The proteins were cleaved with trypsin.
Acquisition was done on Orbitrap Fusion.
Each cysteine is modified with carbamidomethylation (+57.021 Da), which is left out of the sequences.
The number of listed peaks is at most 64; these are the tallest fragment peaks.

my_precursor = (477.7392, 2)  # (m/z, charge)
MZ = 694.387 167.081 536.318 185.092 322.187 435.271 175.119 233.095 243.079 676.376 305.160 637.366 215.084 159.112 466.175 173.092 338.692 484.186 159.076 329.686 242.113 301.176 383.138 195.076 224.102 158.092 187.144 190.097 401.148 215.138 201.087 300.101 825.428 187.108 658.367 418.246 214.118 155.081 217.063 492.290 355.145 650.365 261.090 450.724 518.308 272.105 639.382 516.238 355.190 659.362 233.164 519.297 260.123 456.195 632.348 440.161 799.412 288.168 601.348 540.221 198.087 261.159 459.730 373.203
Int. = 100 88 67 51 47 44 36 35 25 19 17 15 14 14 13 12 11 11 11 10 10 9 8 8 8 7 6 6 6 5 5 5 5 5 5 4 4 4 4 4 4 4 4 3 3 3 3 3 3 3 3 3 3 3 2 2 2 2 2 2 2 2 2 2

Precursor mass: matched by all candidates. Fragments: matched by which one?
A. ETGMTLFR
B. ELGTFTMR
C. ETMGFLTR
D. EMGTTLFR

Answer D: EMGTTLFR. Matched fragment ions of the b and y series: 5 for A, 2 for B, 3 for C and 8 for D.

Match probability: 99%
Explained peaks:
158.092	y1-NH3
159.076	int. GT
175.119	y1
187.144	int. TL-CO
215.138	int. TL
233.095	a2
233.164	int. LF-CO
242.113	int. GTT-H2O
243.079	b2-H2O
260.123	int. GTT
261.090	b2
261.159	int. LF
300.101	b3-H2O
305.160	y2-NH3
322.187	y2
338.692	y6-H2O++
401.148	b4-H2O
418.246	y3-NH3
435.271	y3
518.308	y4-H2O
536.318	y4
637.366	y5
676.376	y6-H2O
694.387	y6
825.428	y7